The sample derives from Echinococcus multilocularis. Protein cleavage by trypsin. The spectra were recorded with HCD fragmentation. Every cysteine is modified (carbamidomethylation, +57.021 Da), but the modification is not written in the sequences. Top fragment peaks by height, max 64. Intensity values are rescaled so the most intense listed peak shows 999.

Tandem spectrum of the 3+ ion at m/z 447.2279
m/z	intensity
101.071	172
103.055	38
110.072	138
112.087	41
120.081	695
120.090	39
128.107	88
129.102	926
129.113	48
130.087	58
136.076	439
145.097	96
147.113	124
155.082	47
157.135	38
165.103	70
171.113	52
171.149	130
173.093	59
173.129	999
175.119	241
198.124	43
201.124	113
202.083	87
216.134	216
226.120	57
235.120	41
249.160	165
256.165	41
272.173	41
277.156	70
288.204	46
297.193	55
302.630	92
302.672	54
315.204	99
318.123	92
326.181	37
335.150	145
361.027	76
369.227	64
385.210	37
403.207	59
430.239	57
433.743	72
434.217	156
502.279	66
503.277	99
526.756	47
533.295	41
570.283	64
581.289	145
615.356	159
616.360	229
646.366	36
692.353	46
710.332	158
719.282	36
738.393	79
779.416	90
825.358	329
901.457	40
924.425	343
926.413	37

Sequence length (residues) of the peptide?
Its length is 11 residues.

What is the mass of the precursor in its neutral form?
Evaluating 3 × (m/z − 1.00728) gives 1338.662 Da.

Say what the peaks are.
173.129 (a2), 120.081 (immonium F), 924.425 (y7), 825.358 (y6), 175.119 (y1), 216.134 (int SK), 249.160 (b5-H2O^2), 710.332 (y5), 434.217 (y3), 581.289 (y4), 335.150 (y2), 201.124 (b2), 315.204 (int VSK), 318.123 (y2-NH3), 570.283 (y9^2), 297.193 (int VSK-H2O), 129.113 (immonium R), 198.124 (int SK-H2O), 112.087 (immonium R-NH3)

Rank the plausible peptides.
TVSKVDEFVCR - 0.99